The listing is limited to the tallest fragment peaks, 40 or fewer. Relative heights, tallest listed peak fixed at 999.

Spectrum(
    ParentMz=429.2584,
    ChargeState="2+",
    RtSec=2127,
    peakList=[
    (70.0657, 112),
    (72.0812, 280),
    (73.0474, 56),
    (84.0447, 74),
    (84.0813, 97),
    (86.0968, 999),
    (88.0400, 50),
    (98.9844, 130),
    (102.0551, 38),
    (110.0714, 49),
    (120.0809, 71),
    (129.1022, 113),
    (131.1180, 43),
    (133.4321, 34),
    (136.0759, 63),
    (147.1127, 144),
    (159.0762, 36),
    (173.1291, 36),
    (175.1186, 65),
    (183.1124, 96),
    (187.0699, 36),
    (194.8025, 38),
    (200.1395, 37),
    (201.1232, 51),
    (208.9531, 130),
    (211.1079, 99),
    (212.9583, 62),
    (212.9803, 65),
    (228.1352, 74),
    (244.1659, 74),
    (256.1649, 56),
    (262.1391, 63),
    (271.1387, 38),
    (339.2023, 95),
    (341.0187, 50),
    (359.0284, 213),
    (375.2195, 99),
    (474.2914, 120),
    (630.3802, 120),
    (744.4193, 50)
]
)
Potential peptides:
1) LNGVVLDK	0.99
Mods: none
Molecular formula: C38H68N10O12
Theoretical neutral mass: 856.5018 Da
Mass error: +0.5 ppm
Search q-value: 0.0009
Source protein: Solute carrier family 12 member 7 (SLC12A7, A0AAA9SNA1)
Location: 1098-1105
Taxon: Bos taurus
Peak identities: 72.0812: immonium V | 84.0813: immonium K-NH3 | 86.0968: immonium L/I | 88.0400: immonium D | 129.1022: y_1-H2O | 147.1127: y_1 | 200.1395: a_2 | 211.1079: b_2-NH3 | 228.1352: b_2 | 256.1649: int(GVV) | 262.1391: y_2 | 271.1387: int(NGV) | 375.2195: y_3 | 474.2914: y_4 | 630.3802: y_6 | 744.4193: y_7

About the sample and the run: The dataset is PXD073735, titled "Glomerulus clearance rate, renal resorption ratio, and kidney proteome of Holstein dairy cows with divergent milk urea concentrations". Sample species: Bos taurus. Sample conditions: strain: German Holstein; material: kidney cortex and medulla; medium: total mixed ration, 15% crude protein. Cleaved with trypsin. The instrument used was Q Exactive HF.